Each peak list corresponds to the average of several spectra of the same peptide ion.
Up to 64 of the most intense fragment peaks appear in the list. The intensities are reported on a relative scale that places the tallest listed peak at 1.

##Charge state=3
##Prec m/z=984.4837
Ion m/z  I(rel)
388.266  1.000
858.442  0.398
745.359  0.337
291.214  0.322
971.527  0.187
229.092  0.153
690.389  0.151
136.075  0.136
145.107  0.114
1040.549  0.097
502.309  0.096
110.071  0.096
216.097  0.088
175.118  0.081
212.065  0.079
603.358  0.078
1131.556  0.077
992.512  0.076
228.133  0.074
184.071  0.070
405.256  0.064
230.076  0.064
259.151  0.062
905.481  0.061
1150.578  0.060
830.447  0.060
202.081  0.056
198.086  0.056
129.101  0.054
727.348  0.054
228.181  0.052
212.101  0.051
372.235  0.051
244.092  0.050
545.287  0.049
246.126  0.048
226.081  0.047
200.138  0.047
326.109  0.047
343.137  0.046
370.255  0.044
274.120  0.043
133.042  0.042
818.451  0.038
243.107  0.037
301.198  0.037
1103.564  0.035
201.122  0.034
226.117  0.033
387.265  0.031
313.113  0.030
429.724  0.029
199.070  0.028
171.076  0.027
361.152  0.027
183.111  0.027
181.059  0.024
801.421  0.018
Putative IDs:
1. (itraq4)-NLGDSNLLC(cam)ISQNNNGTSSQSTNPK(itraq4) (very high, 99%)
Modified residues: an iTRAQ 4-plex tag on the N-terminus, carbamidomethylation on C9 and an iTRAQ 4-plex tag on K25
Chemical formula: C113[13C]6H199N37[15N]2O46S
Monoisotopic mass: 2950.4294 Da
Intensity explained: 79%
Order not fixed by the main ion series: G3-N6, I10-N15, G16-T17
Ions assigned:
y1: 291.214
y2: 388.266
y3: 502.309
y4: 603.358
y5: 690.389
y6: 818.451
y7: 905.481
y8: 992.512
y10: 1150.578
b1: 259.151
b2: 372.235
b6: 745.359
b7: 858.442
b8: 971.527
b9: 1131.556
y2-H2O: 370.255
y6-NH3: 801.421
b6-H2O: 727.348
a7: 830.447
a9: 1103.564
int. IS-H2O: 183.111
int. SN-H2O: 184.071
int. SQ-H2O: 198.086
int. NL-CO: 200.138
int. IS: 201.122
int. SN: 202.081
int. NP: 212.101
int. SQ: 216.097
int. NL: 228.133
int. NN: 229.092
int. QN: 243.107
int. LC(cam)-CO: 246.126
int. LC(cam): 274.120
int. NNN: 343.137
int. C(cam)IS: 361.152
imm C(cam): 133.042
tag ion: 145.107

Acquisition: The specimen is from Plasmodium falciparum. Fragmentation was done with HCD.